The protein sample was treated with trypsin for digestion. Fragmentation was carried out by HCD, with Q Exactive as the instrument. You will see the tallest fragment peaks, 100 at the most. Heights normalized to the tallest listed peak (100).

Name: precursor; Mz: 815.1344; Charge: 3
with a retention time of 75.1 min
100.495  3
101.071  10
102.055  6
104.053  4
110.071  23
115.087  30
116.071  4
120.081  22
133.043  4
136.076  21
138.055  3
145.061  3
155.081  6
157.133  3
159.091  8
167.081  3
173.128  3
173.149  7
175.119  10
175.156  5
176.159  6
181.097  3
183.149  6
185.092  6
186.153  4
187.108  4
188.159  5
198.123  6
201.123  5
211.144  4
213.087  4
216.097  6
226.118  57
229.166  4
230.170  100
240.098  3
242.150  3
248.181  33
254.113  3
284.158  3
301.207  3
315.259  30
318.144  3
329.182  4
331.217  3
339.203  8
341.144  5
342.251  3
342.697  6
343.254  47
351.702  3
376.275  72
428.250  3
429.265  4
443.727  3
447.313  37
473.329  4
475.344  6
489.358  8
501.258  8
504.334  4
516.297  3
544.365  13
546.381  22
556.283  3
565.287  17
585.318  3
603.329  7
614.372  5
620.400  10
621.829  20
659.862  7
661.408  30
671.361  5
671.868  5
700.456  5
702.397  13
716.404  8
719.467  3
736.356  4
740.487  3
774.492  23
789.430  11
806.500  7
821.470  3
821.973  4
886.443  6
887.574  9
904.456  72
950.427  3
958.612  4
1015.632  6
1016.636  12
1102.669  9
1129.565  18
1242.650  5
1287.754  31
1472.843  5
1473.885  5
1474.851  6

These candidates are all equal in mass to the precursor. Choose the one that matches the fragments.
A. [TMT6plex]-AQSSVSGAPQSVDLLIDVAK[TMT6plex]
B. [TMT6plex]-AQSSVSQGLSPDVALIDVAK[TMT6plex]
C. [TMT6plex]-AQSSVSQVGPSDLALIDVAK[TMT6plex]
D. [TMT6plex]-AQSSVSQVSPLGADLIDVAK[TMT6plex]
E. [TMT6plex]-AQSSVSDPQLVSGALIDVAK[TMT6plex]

Answer: E
How many b and y ions match? 12 for A, 13 for B, 13 for C, 12 for D and 18 for E.

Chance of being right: 99%
Fragment assignments:
- 230.170: whole tag
- 376.275: y(1)
- 904.456: b(7)
- 447.313: y(2)
- 661.408: y(4)
- 774.492: y(5)
- 546.381: y(3)
- 1129.565: b(9)
- 702.397: b(5)
- 789.430: b(6)
- 101.071: Q immonium
- 1102.669: y(9)
- 887.574: y(6)
- 339.203: internal PQL
- 603.329: b(4)
- 1015.632: y(8)
- 216.097: internal SGA
- 886.443: b(7)-H2O
- 341.144: internal DPQ
- 1242.650: b(10)
- 429.265: b(2)
- 958.612: y(7)
- 329.182: internal SGAL
- 428.250: internal QLVS
- 516.297: b(3)
- 585.318: b(4)-H2O
- 301.207: b(1)
- 242.150: internal GAL